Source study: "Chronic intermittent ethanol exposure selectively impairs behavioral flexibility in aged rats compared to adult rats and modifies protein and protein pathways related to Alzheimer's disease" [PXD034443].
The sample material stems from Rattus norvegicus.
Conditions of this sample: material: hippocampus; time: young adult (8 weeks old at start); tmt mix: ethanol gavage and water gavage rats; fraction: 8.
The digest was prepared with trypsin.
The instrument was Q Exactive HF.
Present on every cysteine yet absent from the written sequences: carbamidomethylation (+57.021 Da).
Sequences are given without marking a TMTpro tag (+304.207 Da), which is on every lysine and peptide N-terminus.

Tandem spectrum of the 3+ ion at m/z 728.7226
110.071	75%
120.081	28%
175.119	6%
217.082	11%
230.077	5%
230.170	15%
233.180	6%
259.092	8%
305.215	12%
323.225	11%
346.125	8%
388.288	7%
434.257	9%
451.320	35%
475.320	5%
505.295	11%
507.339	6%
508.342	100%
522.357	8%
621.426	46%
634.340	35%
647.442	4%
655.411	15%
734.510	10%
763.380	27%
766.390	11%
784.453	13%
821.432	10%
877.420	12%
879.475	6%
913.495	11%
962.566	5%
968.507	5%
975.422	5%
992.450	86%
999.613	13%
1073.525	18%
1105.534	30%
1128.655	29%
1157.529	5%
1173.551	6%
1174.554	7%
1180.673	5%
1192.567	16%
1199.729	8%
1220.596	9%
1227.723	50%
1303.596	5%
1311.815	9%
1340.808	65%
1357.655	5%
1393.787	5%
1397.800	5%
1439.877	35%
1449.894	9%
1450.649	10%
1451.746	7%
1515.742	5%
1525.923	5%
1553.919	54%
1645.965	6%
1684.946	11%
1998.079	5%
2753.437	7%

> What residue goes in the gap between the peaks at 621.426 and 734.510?
The observed gap, 113.084, agrees with the residue mass of leucine or isoleucine (L/I), 113.084.

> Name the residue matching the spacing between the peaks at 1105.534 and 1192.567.
Delta = 87.033; match: serine (S) (residue mass 87.032).

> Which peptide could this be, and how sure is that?
EAEENDLSEEILGK, 99%

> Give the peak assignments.
tag ion at 305.215, int SEE at 346.125, b1 at 434.257, y1 at 451.320, b2 at 505.295, y2 at 508.342, y3 at 621.426, b3 at 634.340, y4 at 734.510, b4 at 763.380, b5 at 877.420, b6-NH3 at 975.422, b6 at 992.450, b7 at 1105.534, b8-H2O at 1174.554, b8 at 1192.567, b9-H2O at 1303.596, b10 at 1450.649